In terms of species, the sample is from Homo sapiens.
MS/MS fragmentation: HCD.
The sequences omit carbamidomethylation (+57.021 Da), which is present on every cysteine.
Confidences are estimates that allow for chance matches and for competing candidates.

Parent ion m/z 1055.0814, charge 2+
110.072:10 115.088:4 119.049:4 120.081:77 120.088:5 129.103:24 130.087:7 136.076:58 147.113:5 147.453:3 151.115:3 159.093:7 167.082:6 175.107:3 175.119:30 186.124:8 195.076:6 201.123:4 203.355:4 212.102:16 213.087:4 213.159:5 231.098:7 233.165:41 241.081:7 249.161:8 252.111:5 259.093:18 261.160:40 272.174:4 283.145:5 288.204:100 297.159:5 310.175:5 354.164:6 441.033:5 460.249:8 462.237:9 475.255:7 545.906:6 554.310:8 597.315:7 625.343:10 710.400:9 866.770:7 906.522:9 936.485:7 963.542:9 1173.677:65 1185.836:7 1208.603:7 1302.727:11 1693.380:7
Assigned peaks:
immonium H	110.072
immonium F	120.081
y1	175.119
int. GK	186.124
int. LV	213.159
a2	233.165
b2	261.160
y2	288.204
int. FGKE	462.237
b4	475.255
y4	554.310
y5	625.343
y8	906.522
b8	936.485
y9	963.542
y11	1173.677
y12	1302.727
Interpretation: FLVDFGKEPLGPALAHELR
Confidence: 99%
Lower-ranked matches: none
Formula: C99H153N25O26 | Calculated mass: 2108.1419 Da | Error: +3.0 ppm | Backbone bonds with an ion: 10 of 18 | Observed mass: 2108.148 Da | Residues the ladder does not order: F1-L2, V3-D4, F5-K7, P9-L10, P12-L14, H16-E17